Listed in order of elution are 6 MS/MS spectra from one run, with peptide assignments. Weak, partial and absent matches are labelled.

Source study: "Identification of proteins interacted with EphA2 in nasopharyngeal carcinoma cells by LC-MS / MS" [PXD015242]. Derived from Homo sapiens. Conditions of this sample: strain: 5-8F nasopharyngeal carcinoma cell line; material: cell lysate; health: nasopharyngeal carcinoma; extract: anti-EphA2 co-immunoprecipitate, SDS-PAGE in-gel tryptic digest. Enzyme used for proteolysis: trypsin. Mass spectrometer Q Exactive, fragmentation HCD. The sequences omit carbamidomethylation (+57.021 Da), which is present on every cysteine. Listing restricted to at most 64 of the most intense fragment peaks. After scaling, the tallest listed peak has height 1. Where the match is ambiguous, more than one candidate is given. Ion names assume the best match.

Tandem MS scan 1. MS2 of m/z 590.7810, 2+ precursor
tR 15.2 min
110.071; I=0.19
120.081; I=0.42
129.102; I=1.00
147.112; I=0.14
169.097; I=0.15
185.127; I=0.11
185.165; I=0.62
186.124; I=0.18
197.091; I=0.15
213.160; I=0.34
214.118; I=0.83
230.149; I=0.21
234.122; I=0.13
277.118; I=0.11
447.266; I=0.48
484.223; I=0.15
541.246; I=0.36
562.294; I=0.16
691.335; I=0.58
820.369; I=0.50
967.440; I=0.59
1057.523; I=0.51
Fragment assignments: -
Ranked matches: unassigned

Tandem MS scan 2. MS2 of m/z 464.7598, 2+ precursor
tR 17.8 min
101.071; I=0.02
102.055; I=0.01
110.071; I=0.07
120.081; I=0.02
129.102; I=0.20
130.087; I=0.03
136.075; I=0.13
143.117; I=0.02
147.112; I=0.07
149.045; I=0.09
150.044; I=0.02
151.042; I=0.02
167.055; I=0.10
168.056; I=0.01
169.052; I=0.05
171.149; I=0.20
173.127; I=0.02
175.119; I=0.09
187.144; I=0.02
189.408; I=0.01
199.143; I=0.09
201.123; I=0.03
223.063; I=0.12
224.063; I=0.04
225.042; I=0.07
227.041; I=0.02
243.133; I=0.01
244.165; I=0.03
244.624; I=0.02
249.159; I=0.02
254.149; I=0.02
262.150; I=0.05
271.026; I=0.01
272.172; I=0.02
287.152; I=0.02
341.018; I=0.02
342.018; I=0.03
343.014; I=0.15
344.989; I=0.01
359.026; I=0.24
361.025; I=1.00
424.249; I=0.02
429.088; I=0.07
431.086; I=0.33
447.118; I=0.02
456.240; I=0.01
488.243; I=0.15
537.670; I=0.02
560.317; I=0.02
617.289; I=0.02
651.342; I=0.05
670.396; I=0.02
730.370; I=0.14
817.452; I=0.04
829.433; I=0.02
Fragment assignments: -
Ranked matches: unassigned

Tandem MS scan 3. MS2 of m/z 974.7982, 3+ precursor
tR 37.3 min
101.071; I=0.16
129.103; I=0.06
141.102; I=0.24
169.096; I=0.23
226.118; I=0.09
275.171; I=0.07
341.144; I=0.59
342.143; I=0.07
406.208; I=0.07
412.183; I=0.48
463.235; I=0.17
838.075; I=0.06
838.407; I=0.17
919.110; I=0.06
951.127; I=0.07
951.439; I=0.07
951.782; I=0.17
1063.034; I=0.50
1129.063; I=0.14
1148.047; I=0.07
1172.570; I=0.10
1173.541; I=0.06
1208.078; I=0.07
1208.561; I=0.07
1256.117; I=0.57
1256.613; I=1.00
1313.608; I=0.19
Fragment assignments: y24(2+) M+1 = 1256.613; int. PQD = 341.144; y24(2+) = 1256.117; y20(2+) = 1063.034; b4 = 412.183; a2 = 141.102; b2 = 169.096; y25(2+) = 1313.608; y5 = 463.235; immonium Q = 101.071; int. PQ = 226.118; y3 = 275.171; y27(3+) = 951.127; y4 = 406.208; y1-H2O = 129.103
Ranked matches:
#1 APQDPASMPCTR(me)PPSAPHYLTAVGMGAK [0.30]

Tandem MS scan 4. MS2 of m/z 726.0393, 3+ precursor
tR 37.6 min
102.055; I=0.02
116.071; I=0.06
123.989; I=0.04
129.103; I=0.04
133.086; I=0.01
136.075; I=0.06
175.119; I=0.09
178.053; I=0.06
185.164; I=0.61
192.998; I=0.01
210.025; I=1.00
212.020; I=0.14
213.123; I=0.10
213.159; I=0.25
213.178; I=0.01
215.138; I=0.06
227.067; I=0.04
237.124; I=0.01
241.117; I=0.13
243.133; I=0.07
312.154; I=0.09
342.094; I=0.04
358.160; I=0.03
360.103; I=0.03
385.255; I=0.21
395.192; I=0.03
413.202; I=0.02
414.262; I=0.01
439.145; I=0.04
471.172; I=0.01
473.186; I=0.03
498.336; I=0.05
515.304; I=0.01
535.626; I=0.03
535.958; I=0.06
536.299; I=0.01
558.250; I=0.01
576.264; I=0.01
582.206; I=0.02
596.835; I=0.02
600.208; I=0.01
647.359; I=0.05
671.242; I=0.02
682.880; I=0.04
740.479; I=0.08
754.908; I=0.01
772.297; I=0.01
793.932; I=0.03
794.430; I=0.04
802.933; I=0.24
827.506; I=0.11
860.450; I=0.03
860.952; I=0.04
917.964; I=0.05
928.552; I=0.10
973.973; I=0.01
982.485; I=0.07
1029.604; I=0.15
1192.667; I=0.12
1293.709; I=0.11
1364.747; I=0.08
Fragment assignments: a2 = 185.164; b2 = 213.159; y15(2+) = 802.933; y3 = 385.255; y10 = 1029.604; int. PE(me) = 241.117; y11 = 1192.667; y12 = 1293.709; y8 = 827.506; int. PE(me)-CO = 213.123; y9 = 928.552; int. PE(me)A = 312.154; y1 = 175.119; y13 = 1364.747; y7 = 740.479; int. LE = 243.133; y18(2+) = 982.485; int. LE-CO = 215.138; immonium Y = 136.075; y17(2+) = 917.964; y12(2+) = 647.359; y4 = 498.336; int. EDD-H2O = 342.094; y16(2+) M+1 = 860.952; y13(2+) = 682.880; y15-NH3(2+) = 794.430; int. LEDD = 473.186; y15-H2O(2+) = 793.932; int. EDD = 360.103; y16(2+) = 860.450; int. LED = 358.160; y11(2+) = 596.835; immonium E = 102.055; int. PE(me)AT = 413.202; y18-NH3(2+) = 973.973; y8(2+) = 414.262; int. DDPE(me) = 471.172; y10(2+) = 515.304; int. PE(me)ATY = 576.264
Ranked matches:
#1 VLEDDPE(me)ATYTTSGGKIPIR [0.85]
Error: -4.5 ppm; Taxon: Homo sapiens; Stretches of unproven order: V1-L2, P6-E7, G14-K16, P18-I19

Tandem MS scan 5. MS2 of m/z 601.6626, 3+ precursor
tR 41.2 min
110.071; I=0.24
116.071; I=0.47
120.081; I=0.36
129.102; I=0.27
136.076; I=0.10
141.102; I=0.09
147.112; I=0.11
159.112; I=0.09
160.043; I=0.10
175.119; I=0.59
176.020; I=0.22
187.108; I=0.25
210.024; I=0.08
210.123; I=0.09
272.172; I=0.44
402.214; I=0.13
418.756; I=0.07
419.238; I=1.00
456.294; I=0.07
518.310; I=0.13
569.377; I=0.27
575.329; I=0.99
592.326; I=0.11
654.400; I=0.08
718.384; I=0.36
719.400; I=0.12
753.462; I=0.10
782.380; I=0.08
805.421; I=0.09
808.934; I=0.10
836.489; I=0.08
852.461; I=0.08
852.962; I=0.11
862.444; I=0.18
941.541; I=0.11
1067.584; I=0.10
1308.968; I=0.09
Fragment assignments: y3 = 419.238; y5 = 575.329; y1 = 175.119; y6 = 718.384; immonium F = 120.081; b5 = 569.377; b2 = 187.108; y8 = 862.444; y4 = 518.310; y3-NH3 = 402.214; y16(2+) M+1 = 852.962; b9 = 941.541; y15(2+) = 808.934; b11-H2O = 1067.584; b7 = 753.462; a2 = 159.112; y7 = 805.421; y3(2+) = 210.123; y16(2+) = 852.461; b8-H2O = 836.489; b4 = 456.294; b8-H2O(2+) = 418.756
Ranked matches:
#1 VSIRLPSTSGSE(me)GVPFR [0.90]
Error: -1.5 ppm; Taxon: Homo sapiens; Stretches of unproven order: I3-R4, P6-S7, T8-S9, P15-F16

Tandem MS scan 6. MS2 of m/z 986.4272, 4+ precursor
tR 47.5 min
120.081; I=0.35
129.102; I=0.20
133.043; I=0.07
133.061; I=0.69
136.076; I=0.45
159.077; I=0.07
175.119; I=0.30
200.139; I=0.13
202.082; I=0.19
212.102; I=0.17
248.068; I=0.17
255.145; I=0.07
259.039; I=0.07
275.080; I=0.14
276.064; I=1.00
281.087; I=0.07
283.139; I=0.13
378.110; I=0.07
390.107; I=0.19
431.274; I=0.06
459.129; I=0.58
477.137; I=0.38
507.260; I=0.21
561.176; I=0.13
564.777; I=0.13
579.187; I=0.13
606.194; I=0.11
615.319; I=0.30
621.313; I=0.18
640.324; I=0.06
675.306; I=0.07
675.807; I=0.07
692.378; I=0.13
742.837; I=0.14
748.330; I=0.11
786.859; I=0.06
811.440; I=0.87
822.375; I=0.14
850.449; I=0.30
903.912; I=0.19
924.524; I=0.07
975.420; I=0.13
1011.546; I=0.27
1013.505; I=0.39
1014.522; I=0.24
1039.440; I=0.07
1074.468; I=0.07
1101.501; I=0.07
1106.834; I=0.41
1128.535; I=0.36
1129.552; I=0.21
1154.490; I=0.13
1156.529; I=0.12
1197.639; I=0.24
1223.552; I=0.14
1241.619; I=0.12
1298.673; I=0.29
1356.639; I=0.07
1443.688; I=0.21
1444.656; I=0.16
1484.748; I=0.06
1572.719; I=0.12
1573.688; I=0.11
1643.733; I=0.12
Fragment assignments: b2 = 276.064; b4-H2O = 459.129; immonium Y = 136.076; y8 = 1013.505; b4 = 477.137; y9 = 1128.535; immonium F = 120.081; y1 = 175.119; y7 = 850.449; y12 = 1443.688; y8(2+) = 507.260; int. NS = 202.082; b3 = 390.107; y15(2+) = 903.912; y10(2+) = 621.313; a2 = 248.068; int. PGG = 212.102; y14(2+) = 822.375; int. CN = 275.080; y20(2+) = 1223.552; y9(2+) = 564.777; int. PGGA = 283.139; y5 = 692.378; y14 = 1643.733; y10 = 1241.619; y13 = 1572.719; b5-H2O = 606.194; y11 = 1356.639; int. AS = 159.077; immonium C(cam) = 133.043; y3 = 431.274; y13(2+) = 786.859
Ranked matches:
#1 DCNSFPGGASSCKETFN(deam)LYYAESDLDYGTNFQKR [0.45]
#2 DCNSFPGGASSCKETFNLYYAESDLDYGTNFQKR selected as M+1 [0.45]
A deamidated peptide is hard to tell from a heavier isotope of the unmodified one.
Taxon: Homo sapiens